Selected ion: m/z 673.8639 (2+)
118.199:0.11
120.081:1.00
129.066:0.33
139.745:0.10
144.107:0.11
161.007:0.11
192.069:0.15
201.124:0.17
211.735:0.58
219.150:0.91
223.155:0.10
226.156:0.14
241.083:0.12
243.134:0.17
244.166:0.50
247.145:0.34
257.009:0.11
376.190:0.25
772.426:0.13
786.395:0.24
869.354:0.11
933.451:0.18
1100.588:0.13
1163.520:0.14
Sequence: FVEVLEESGLPK - fairly high, 90%
Mods: none
Calculated monoisotopic mass: 1345.7129 Da
Precursor mass error: +0.2 ppm
Share of listed intensity explained: 58%
Bond coverage: 4 of 11
Protein: 1-pyrroline-5-carboxylate dehydrogenase 2 (putC, P94391)
Residues: 217-228
Taxon: Bacillus subtilis
Precursor neutral mass: 1345.713 Da
Residues whose order the peaks leave open: F1-V2, V4-S8, G9-L10, P11-K12
Assignments:
m/z 120.081: imm. F
m/z 219.150: a2
m/z 226.156: y2-H2O
m/z 243.134: int LE
m/z 244.166: y2
m/z 247.145: b2
m/z 376.190: b3
m/z 933.451: b8
m/z 1100.588: y10

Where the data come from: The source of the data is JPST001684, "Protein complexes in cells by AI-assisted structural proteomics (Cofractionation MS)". This one is from Bacillus subtilis subsp. subtilis str. 168. Conditions of this sample: strain: 168. The digestion used trypsin. Instrument: Q Exactive.